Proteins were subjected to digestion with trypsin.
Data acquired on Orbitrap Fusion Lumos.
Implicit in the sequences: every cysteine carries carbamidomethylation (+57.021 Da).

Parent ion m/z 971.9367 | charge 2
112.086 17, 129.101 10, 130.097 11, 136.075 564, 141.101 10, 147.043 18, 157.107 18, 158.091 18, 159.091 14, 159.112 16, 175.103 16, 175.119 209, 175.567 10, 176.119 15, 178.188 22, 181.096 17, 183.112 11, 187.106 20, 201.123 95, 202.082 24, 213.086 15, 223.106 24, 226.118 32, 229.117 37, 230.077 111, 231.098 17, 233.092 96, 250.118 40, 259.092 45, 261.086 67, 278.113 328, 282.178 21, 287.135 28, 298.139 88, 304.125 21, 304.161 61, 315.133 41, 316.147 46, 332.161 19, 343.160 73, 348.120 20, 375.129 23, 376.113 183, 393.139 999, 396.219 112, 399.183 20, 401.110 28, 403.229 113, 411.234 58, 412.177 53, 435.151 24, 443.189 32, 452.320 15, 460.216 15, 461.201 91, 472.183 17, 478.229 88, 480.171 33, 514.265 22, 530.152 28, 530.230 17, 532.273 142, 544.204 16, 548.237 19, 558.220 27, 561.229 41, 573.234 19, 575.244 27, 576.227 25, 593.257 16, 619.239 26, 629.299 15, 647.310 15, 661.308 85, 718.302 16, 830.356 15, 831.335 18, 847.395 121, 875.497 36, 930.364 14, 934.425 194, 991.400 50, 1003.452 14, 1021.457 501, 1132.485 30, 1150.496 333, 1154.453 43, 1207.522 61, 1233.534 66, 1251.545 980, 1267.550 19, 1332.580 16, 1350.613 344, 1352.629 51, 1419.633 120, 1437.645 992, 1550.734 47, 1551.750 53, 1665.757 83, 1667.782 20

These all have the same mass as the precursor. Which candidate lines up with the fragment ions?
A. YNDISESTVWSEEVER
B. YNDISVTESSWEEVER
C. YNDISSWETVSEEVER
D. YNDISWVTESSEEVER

YNDISVTESSWEEVER, choice B. The b and y ions that match come to 13 for A, 17 for B, 12 for C and 12 for D.

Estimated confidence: 99%
Labelled peaks:
ion	m/z
y1+	175.119
y2+	304.161
y3+	403.229
y4+	532.273
y5+	661.308
y6+	847.395
y7+	934.425
y8+	1021.457
y9+	1150.496
y10+	1251.545
y11+	1350.613
y12+	1437.645
y13+	1550.734
y14+	1665.757
b2+	278.113
b3+	393.139
b5+	593.257
y1-H2O+	157.107
y1-NH3+	158.091
y2-NH3+	287.135
y4-H2O+	514.265
y8-H2O+	1003.452
y9-H2O+	1132.485
y10-H2O+	1233.534
y12-H2O+	1419.633
b2-NH3+	261.086
b3-H2O+	375.129
b3-NH3+	376.113
b5-H2O+	575.244
b5-NH3+	576.227
a2+	250.118
int(SV-CO)	159.112
int(IS-H2O)	183.112
int(SV)	187.106
int(IS)	201.123
int(ND-CO)	202.082
int(TE-H2O)	213.086
int(DI)	229.117
int(ND)	230.077
int(TE)	231.098
int(EE)	259.092
int(NDI)	343.160
immonium R-NH3	112.086
immonium Y	136.075
immonium W	159.091
y13+ iso1	1551.750